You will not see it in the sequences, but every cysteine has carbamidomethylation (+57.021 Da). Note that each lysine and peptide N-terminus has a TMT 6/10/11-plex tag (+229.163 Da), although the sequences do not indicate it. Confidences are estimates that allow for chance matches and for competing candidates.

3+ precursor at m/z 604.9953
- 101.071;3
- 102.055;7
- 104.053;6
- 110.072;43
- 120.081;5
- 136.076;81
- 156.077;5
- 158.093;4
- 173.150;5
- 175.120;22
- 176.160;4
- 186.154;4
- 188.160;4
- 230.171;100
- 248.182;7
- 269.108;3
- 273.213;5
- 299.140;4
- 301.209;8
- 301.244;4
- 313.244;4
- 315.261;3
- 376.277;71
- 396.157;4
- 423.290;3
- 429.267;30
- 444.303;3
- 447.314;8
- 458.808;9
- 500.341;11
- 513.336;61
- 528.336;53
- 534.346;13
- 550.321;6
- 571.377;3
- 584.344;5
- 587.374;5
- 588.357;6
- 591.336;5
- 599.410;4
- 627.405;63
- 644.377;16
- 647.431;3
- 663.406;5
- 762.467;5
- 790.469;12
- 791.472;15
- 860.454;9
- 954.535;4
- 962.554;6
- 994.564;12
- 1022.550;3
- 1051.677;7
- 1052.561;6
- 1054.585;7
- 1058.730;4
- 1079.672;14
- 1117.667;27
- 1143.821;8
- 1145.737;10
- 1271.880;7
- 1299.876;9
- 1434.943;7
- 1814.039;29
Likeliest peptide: AQVVYYSEMHK 99%
Chemical formula: C77[13C]8H131N17[15N]2O22S
Mass error: -0.3 ppm
Backbone bonds with an ion: 9 of 10
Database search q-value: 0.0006
Protein: Bridging integrator 3 (BIN3, Q9NQY0)
Protein positions: 204-214
Taxon: Homo sapiens
Observed mass: 1811.964 Da
Residues the ladder does not order: S7-E8
Explained peaks:
- 101.07: Imm-Q
- 102.06: Imm-E
- 104.05: Imm-M
- 110.07: Imm-H
- 136.08: Imm-Y
- 230.17: cleaved tag
- 269.11: int(MH)
- 273.21: a1
- 301.21: b1
- 376.28: y1
- 429.27: b2
- 500.34: a3
- 513.34: y2
- 528.34: b3
- 599.41: a4
- 627.41: b4
- 644.38: y3
- 790.47: b5
- 860.45: y5
- 1022.55: b7-H2O

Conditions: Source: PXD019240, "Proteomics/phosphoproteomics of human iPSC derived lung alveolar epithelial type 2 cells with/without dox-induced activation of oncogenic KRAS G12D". Sample from Homo sapiens. Sample conditions: strain: iPSC line with NKX2-1 GFP and SFTPC tdTomato reporters; material: iPSC-derived alveolar epithelial type 2 cells; genotype: doxycycline-inducible KRAS G12D in AAVS1; extract: whole proteome; tmt mix: doxycycline vs vehicle. Proteins were digested with trypsin. Instrument | Q Exactive HF-X. Charge deconvolution was applied to those fragments whose charge was readable.